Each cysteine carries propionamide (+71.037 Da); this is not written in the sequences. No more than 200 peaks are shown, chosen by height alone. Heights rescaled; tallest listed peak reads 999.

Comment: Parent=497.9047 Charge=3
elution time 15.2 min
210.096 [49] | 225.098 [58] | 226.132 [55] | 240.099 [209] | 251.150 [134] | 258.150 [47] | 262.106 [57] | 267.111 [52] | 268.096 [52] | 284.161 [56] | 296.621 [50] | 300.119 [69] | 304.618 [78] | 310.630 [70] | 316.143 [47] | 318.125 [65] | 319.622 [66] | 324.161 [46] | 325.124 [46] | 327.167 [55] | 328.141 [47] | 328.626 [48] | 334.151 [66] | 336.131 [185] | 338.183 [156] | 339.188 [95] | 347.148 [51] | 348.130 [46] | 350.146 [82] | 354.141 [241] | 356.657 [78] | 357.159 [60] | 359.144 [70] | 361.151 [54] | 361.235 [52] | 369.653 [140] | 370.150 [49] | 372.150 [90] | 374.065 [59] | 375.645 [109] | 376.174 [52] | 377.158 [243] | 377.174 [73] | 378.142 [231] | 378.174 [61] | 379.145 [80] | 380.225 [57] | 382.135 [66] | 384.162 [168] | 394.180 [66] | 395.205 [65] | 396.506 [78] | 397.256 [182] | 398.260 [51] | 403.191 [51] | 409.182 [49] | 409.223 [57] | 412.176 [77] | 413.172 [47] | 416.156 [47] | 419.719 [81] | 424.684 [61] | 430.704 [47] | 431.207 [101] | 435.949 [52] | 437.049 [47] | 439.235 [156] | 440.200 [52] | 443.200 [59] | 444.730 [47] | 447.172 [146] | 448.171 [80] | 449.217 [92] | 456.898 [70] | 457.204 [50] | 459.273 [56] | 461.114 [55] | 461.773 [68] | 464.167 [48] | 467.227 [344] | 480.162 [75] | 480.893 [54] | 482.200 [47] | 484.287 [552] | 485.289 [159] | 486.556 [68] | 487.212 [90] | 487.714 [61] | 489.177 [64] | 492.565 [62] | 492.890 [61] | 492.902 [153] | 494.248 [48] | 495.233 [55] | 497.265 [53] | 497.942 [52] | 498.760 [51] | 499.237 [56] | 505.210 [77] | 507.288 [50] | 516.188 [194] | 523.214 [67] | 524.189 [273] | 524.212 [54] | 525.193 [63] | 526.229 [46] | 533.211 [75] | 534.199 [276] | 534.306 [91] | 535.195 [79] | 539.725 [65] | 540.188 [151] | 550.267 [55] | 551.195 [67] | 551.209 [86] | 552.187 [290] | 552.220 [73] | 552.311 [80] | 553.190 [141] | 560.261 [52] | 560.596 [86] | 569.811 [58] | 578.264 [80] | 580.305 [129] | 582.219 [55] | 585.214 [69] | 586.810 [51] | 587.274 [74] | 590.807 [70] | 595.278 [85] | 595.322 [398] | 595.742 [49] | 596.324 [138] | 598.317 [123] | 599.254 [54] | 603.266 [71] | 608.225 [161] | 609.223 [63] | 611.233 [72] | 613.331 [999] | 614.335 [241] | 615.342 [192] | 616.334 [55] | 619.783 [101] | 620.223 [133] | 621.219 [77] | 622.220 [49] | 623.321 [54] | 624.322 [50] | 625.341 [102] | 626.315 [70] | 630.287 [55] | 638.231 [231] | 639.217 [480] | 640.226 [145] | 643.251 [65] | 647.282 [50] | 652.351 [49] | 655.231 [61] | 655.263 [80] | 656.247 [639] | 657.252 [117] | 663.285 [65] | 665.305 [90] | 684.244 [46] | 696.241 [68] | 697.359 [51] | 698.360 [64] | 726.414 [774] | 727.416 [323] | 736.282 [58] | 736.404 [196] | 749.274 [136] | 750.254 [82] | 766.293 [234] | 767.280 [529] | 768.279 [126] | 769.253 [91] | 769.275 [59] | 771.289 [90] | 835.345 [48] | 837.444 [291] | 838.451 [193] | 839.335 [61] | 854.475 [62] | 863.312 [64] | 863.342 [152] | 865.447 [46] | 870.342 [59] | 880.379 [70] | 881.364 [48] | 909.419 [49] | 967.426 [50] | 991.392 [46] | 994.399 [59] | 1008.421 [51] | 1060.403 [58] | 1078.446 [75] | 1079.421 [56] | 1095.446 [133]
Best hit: QEHCS[Dehydrated]QLESHLK (0.85)
Mods: dehydration on S5
Elemental formula: C62H98N20O21S
Share of listed intensity explained: 37%
Cleavages seen: 5 of 11
Measured neutral mass: 1490.692 Da
Residues whose order the peaks leave open: Q1-S5, H10-K12
Annotated peaks:
| m/z | ion |
|---|---|
| 397.256 | y3+ +HLK |
| 484.287 | y4+ +S |
| 613.331 | y5+ +E |
| 726.414 | y6+ +L |
| 854.475 | y7+ +Q |
| 638.231 | b5+ |
| 319.622 | b5++ |
| 766.293 | b6+ +Q |
| 1008.421 | b8+ +LE |
| 1095.446 | b9+ +S |
| 380.225 | y3-NH3+ |
| 595.322 | y5-H2O+ |
| 837.444 | y7-NH3+ |
| 240.099 | b2-H2O+ |
| 377.158 | b3-H2O+ |
| 378.142 | b3-NH3+ |
| 551.209 | b4-H2O+ |
| 552.187 | b4-NH3+ |
| 620.223 | b5-H2O+ |
| 749.274 | b6-NH3+ |
| 991.392 | b8-NH3+ |
| 539.725 | b9-NH3++ |
| 336.131 | internal-ESH-H2O |
| 338.183 | internal-SHL |
| 354.141 | internal-ESH |
| 467.227 | internal-LESH |
| 379.145 | b3-NH3+ 13C |
| 398.260 | y3+ 13C |
| 485.289 | y4+ 13C |
| 553.190 | b4-NH3+ 13C |
| 596.324 | y5-H2O+ 13C |
| 614.335 | y5+ 13C |
| 615.342 | y5+ 13C2 |
| 727.416 | y6+ 13C |
| 838.451 | y7-NH3+ 13C |

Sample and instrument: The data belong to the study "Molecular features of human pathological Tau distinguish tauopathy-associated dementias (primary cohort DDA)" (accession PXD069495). Organism of origin: Homo sapiens. Recorded for this sample: material: cerebral cortex; clinical group: Alzheimer disease; extract: sarkosyl-insoluble fraction. Peptides were generated by digestion with trypsin. Tandem mass spectra were obtained on timsTOF Pro.